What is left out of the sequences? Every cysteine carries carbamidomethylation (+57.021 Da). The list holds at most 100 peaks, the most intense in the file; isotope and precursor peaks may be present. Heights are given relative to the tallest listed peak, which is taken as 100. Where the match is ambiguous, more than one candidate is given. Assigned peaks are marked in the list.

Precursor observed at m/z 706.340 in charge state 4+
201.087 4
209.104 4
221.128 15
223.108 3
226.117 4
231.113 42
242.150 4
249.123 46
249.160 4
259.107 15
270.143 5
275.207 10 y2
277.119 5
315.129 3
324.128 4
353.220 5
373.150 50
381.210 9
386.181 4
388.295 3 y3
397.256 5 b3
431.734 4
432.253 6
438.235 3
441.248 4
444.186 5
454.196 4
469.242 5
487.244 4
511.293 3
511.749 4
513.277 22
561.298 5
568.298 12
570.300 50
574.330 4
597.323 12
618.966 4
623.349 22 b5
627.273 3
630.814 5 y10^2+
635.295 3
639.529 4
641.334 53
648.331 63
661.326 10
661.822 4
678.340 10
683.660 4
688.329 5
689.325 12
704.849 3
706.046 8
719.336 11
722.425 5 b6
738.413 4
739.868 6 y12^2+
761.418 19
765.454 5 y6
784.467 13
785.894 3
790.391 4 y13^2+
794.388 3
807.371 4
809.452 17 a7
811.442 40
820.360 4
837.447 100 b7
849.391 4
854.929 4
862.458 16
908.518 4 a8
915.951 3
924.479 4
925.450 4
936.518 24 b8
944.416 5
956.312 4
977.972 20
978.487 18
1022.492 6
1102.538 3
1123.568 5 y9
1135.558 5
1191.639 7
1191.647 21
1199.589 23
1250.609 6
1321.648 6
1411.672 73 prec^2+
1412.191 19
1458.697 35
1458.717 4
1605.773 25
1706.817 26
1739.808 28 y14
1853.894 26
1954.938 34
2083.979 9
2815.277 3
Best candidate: (+27.99)-LVRPEVDVM(+15.99)CTAFHDNEETFLKK
Posterior probability: 75%

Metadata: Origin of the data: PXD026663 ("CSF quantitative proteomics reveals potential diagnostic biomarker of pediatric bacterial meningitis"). Organism of origin: Homo sapiens. Recorded for this sample: material: cerebrospinal fluid. The proteins underwent trypsin digestion. Source instrument: Q Exactive. Fragments with a clear isotope pattern were recalculated as singly charged ions.